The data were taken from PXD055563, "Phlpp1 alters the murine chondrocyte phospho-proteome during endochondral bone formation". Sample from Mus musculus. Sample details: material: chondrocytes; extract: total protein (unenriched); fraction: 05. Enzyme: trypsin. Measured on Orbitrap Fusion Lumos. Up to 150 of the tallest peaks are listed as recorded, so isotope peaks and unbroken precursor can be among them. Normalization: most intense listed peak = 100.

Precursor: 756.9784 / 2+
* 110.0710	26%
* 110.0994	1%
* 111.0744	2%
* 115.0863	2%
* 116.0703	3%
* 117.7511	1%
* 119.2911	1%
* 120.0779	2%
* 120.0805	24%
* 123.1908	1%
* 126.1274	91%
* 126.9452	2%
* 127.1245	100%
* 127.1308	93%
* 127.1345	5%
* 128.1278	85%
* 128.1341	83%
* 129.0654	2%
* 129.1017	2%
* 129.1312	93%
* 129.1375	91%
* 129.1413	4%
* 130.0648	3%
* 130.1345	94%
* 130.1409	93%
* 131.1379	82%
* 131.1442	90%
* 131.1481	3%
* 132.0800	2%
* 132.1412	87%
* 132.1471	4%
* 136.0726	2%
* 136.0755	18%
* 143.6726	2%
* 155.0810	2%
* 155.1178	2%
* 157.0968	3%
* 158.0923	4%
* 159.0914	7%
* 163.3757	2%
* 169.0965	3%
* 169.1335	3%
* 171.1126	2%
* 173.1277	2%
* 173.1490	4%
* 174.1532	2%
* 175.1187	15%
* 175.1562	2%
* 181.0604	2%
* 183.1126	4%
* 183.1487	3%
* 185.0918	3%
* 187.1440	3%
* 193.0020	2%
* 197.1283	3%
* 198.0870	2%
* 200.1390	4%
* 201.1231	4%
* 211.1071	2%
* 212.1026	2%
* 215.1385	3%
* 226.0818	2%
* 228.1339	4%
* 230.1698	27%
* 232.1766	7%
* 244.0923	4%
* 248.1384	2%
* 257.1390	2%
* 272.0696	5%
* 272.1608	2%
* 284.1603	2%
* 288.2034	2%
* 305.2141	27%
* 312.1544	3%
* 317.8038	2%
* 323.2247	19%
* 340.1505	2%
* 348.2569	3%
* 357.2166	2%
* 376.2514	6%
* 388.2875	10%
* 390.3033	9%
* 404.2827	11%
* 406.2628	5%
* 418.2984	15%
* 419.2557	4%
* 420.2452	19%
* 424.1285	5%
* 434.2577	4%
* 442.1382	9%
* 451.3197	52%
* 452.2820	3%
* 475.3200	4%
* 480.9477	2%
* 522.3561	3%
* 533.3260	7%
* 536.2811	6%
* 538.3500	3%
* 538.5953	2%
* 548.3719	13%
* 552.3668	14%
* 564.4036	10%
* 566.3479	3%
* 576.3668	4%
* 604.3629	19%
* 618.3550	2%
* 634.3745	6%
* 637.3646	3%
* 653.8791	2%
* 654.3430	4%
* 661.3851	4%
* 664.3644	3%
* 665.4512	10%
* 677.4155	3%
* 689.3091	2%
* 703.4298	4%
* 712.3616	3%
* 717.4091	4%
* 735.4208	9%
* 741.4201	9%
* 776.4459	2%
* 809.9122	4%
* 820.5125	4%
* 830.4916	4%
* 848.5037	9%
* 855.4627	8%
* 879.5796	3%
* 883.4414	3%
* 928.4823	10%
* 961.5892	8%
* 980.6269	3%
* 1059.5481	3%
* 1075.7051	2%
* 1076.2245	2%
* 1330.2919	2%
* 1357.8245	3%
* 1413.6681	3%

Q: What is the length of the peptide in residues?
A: The peptide is 8 residues long.

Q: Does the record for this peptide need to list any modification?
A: Yes. On the peptide: a TMTpro tag on the N-terminus and a TMTpro tag on K8.

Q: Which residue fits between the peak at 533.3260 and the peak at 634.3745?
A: The step is 101.0485; threonine (T) has residue mass 101.0477 and matches it.

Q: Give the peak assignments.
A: 451.3197: y1 +K(tmtpro), 552.3668: y2 +T, 665.4512: y3 +L, 879.5796: y5 +TI, 980.6269: y6 +T, 420.2452: b1 +(tmtpro)-D, 533.3260: b2 +L, 634.3745: b3 +T, 735.4208: b4 +T, 848.5037: b5 +I, 961.5892: b6 +L, 1075.7051: y7-H2O, 538.3500: y7-H2O^2+, 717.4091: b4-H2O, 830.4916: b5-H2O, 820.5125: a5, 305.2141: cleaved tag, 126.1274: reporter ion, 127.1245: reporter ion, 127.1308: reporter ion, 127.1345: reporter ion, 128.1278: reporter ion, 128.1341: reporter ion, 129.1312: reporter ion, 129.1375: reporter ion, 129.1413: reporter ion, 130.1345: reporter ion, 130.1409: reporter ion, 131.1379: reporter ion, 131.1442: reporter ion, 131.1481: reporter ion, 132.1412: reporter ion, 132.1471: reporter ion

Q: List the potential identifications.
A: (tmtpro)-DLTTILTK(tmtpro) - near certain, 99%

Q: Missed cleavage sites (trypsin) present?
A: Zero.

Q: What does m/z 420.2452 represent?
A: m/z 420.2452 represents b1, namely the first residue (D), charge 1+.

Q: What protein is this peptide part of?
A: Nesprin-1 (Syne1, Q6ZWR6), residues 5438 to 5445.

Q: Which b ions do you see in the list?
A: b1, b2, b3, b4, b5 and b6.